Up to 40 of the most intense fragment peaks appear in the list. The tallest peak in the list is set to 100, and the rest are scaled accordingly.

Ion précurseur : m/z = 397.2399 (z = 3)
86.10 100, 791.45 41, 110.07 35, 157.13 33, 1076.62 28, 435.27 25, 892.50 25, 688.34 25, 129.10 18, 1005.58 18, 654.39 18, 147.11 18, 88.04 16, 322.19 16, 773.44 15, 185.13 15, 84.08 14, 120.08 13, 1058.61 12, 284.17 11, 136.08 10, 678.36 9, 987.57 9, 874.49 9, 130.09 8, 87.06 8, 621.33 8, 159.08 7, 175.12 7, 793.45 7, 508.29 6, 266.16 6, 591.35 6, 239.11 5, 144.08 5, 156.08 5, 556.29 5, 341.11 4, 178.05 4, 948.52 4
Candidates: {"LALTHSALVHK": "firm"}
Modifications: none
Monoisotopic mass: 1188.6979 Da
Error: -0.0 ppm
Intensity explained: 71%
Backbone bonds with an ion: 7 of 10
Source protein: Large ribosomal subunit protein bL35 (rpmI, A5FP03)
Identified fragments: 84.08 is Imm-K-NH3 | 86.10 is Imm-L/I | 110.07 is Imm-H | 129.10 is y1-H2O | 130.09 is y1-NH3 | 147.11 is y1 | 157.13 is a2 | 159.08 is int SA | 185.13 is b2 | 239.11 is int TH | 266.16 is y2-H2O | 284.17 is y2 | 654.39 is y6 | 773.44 is y7-H2O | 791.45 is y7 | 874.49 is y8-H2O | 892.50 is y8 | 987.57 is y9-H2O | 1005.58 is y9 | 1058.61 is y10-H2O | 1076.62 is y10

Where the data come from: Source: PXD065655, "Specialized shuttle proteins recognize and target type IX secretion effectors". This sample is of Flavobacterium johnsoniae origin. Experimental condition: strain: CJ1827 (streptomycin-resistant derivative of ATCC 17061); material: cell lysate; medium: Casitone Yeast Extract (CYE); extract: anti-GFP co-immunoprecipitation after DSSO cross-linking. Proteolysis was carried out with trypsin. Spectra from Q Exactive Plus. Peaks come from MaxQuant's processed lists, in which most multiply charged fragments are given as 1+.